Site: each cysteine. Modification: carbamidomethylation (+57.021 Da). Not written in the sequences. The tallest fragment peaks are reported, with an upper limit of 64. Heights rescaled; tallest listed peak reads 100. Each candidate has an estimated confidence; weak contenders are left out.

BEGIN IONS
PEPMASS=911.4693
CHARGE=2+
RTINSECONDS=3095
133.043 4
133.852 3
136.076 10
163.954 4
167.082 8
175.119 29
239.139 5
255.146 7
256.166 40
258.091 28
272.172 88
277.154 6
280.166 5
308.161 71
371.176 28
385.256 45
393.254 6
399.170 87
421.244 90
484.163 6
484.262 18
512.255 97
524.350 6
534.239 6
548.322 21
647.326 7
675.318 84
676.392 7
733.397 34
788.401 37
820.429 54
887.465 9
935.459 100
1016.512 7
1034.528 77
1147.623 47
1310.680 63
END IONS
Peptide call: [+27.9949]-LPCIYLVDSGGAYLPR, probability 90%
Modified residues: formylation on the N-terminus
Calculated mass: 1820.9131 Da
Mass error: +6.0 ppm
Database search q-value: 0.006
Protein match: Methylcrotonoyl-CoA carboxylase beta chain, mitochondrial (MCCC2, Q9HCC0)
Protein positions: 165-180
Measured neutral mass: 1820.924 Da
Order not fixed by the main ion series: L1-P2, G10-A12
Peak labels: y1 at 175.119, y2 at 272.172, y3 at 385.256, y4 at 548.322, y7 at 733.397, y8 at 820.429, y9 at 935.459, y10 at 1034.528, y11 at 1147.623, y12 at 1310.680, b2 at 239.139, b3 at 399.170, b4 at 512.255, b5 at 675.318, b6 at 788.401, b7 at 887.465, y2-NH3 at 255.146, y10-H2O at 1016.512, y12-NH3²⁺ at 647.326, a3 at 371.176, a4 at 484.262, PC internal at 258.091, IY internal at 277.154, PCIY internal at 534.239, immonium C(cam) at 133.043, immonium Y at 136.076

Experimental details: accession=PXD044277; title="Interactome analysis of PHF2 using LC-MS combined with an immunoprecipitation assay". The sample was prepared from Homo sapiens. Sample conditions: strain: HepG2; material: cells; genotype: overexpression of Flag/SBP-tagged PHF2; extract: streptavidin affinity pull-down; treatment: bait: Flag/SBP-PHF2. The peptides come from proteins digested with trypsin. The fragmentation method was HCD, and the measurements were made on Q Exactive.